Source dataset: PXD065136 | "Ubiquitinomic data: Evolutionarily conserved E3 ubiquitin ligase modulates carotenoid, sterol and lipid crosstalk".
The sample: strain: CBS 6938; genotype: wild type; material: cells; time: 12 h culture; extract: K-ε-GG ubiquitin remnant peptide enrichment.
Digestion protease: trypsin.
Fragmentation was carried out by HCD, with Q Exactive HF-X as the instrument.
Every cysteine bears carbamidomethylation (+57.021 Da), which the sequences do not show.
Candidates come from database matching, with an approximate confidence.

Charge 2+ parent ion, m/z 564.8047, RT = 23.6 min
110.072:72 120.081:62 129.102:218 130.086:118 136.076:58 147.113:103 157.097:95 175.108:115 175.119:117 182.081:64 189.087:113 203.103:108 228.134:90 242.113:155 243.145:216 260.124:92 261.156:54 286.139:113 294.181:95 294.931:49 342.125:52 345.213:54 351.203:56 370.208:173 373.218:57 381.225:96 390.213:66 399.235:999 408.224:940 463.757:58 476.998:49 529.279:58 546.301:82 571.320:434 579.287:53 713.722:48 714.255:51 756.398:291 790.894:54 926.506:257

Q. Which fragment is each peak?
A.
- 571.320: y5
- 926.506: y9
- 242.113: b3-H2O
- 175.119: y1
- 175.108: a2
- 203.103: b2
- 260.124: b3
- 228.134: int(GLG)
- 463.757: y9++
- 373.218: y3

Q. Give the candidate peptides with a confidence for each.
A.
- TTGLGQPTPTR (99%)

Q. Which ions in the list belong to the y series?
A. y1, y3, y5 and y9.

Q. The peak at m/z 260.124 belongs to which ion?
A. The signal at m/z 260.124 corresponds to b3, namely the first 3 residues (TTG), charge 1+.

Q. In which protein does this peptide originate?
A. Cytoskeleton-associated protein and related proteins (A0A0F7SIV1), residues 393 to 403.